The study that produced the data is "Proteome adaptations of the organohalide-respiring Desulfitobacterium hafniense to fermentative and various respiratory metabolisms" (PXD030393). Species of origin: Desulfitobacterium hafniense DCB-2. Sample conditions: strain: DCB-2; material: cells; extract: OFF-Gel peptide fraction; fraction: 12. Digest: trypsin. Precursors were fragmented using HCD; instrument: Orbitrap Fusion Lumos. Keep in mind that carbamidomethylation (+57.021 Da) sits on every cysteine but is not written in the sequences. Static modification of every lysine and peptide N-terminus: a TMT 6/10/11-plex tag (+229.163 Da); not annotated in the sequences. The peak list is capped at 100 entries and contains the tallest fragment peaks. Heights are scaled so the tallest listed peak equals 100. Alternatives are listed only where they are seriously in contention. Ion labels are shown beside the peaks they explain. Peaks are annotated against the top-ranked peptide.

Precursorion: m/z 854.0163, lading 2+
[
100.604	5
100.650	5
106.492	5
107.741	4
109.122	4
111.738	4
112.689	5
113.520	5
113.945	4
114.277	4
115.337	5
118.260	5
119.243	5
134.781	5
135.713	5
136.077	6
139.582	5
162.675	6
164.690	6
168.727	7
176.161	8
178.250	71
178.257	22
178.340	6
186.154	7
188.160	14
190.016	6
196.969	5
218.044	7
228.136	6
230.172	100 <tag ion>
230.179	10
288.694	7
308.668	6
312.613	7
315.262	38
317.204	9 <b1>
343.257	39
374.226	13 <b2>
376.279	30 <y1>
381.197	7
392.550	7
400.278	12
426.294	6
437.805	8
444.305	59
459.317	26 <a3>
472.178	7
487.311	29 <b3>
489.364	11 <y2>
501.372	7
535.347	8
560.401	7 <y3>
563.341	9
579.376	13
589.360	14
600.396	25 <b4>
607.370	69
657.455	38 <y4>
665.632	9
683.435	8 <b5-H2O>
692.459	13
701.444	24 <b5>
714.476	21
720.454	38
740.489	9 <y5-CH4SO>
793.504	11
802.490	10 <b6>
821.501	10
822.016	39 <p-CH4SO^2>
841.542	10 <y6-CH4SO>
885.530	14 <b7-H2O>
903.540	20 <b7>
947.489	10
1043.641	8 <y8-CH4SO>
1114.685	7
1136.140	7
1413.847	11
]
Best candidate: SGLLTTTM[+15.9949]PALK
Chance of being right: 0.99
Modifications: oxidation on M8
Calculated monoisotopic mass: 1706.0054 Da
Bond coverage: 11 of 11
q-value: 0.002
Measured neutral mass: 1706.018 Da
Termini: one end was not made by the enzyme
Residues the ladder does not order: none